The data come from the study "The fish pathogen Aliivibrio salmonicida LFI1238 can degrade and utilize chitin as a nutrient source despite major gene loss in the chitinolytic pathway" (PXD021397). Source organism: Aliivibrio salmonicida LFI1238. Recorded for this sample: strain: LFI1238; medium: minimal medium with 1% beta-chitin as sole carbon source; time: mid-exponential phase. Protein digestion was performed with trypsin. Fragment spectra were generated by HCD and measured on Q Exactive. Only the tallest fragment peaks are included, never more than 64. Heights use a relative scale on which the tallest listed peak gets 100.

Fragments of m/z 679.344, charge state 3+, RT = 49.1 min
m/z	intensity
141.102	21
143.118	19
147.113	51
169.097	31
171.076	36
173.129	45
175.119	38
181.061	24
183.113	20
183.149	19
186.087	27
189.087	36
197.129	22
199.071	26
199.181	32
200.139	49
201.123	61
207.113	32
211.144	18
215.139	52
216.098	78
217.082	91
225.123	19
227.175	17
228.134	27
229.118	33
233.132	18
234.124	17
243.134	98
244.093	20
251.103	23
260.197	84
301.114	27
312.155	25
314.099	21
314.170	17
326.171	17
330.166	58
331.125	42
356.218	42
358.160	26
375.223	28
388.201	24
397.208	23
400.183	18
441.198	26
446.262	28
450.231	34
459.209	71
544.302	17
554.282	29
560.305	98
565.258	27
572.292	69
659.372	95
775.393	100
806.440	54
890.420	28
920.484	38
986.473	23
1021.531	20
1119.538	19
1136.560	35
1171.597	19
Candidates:
1. TDLELISQDTNFVNADLK, 99%
Modified residues: none
Molecular formula: C88H142N22O33
Calculated monoisotopic mass: 2035.0110 Da
Bond coverage: 14 of 17
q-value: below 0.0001
Source protein: Lipoprotein (VSAL_I2040, B6EHR3)
Location: 128-145
Species: Aliivibrio salmonicida
Precursor neutral mass: 2035.010 Da
Matched peaks:
m/z 560.305: y5
m/z 243.134: LE internal
m/z 659.372: y6
m/z 217.082: b2
m/z 260.197: y2
m/z 216.098: SQ internal
m/z 459.209: b4
m/z 572.292: b5
m/z 201.123: IS internal
m/z 330.166: b3
m/z 806.440: y7
m/z 215.139: LE-CO internal
m/z 147.113: y1
m/z 173.129: IS-CO internal
m/z 356.218: LEL internal
m/z 331.125: SQD internal
m/z 920.484: y8
m/z 189.087: a2
m/z 1136.560: y10
m/z 229.118: DL internal
m/z 199.181: LI-CO internal
m/z 554.282: b5-H2O
m/z 446.262: y4
m/z 375.223: y3
m/z 301.114: NAD internal
m/z 186.087: NA internal
m/z 358.160: DLE internal
m/z 441.198: b4-H2O
m/z 199.071: b2-H2O
m/z 312.155: b3-H2O
m/z 183.113: IS-H2O internal
m/z 1021.531: y9
m/z 244.093: QD internal
m/z 1119.538: y10-NH3
m/z 225.123: LE-H2O internal
m/z 400.183: VNAD internal
m/z 227.175: LI internal
m/z 544.302: a5